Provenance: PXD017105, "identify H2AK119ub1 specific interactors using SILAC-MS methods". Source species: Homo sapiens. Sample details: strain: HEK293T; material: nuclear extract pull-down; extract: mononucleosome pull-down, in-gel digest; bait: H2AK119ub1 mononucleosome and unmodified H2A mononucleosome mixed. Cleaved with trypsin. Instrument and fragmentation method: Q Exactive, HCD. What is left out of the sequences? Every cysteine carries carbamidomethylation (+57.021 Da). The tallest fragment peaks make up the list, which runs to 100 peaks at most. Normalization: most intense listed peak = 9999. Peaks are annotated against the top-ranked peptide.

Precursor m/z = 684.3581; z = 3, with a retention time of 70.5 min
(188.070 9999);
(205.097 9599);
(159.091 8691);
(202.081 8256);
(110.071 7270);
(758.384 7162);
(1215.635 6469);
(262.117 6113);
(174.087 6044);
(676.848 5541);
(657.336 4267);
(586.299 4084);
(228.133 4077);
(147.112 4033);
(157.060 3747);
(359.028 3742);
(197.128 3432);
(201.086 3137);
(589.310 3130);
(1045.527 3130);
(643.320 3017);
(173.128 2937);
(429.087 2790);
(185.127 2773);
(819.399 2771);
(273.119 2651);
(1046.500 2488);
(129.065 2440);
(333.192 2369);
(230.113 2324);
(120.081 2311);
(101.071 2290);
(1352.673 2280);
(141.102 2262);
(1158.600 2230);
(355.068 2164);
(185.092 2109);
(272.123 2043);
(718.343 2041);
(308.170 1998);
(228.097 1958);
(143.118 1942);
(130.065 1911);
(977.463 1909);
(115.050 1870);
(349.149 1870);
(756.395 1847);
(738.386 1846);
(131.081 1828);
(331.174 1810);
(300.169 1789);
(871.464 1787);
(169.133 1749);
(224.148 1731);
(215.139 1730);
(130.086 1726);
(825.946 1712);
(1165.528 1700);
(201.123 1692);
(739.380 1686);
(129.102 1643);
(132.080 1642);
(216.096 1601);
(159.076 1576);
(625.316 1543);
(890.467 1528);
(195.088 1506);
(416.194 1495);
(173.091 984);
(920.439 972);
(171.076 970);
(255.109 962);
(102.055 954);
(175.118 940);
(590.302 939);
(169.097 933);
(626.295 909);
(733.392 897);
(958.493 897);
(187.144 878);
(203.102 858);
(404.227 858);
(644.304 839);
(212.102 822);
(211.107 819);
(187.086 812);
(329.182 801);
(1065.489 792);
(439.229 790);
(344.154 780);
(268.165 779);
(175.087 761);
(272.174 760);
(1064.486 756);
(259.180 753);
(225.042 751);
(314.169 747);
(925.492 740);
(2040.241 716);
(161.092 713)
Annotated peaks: 101.07 Imm-Q, 102.06 Imm-E, 110.07 Imm-H, 174.09 a2, 185.13 y1, 202.08 b2, 255.11 b3-18, 272.12 internal AEA, 273.12 b3, 308.17 internal IHG, 314.17 internal EAI, 586.30 y4, 657.34 y5, 676.85 y12^2, 733.39 b15^2, 758.38 y6, 819.40 b8-17, 871.46 y7, 925.49 y17^2, 958.49 y8, 1045.53 y9, 1158.60 y10, 1215.64 y11, 1352.67 y12
Rank 1: NSAEAIIHGLSSLTACQLR(+10.01)
Posterior probability: 0.99
PTMs: a heavy SILAC label on R19; Molecular formula: C79[13C]6H145N23[15N]4O29S; Monoisotopic mass: 2050.0505 Da; Matched intensity: 33%; Source protein: Telomeric repeat-binding factor 1 (TERF1, P54274); Organism: Homo sapiens; Order not shown by the fragments: N1-S2, E4-I7, C16-L18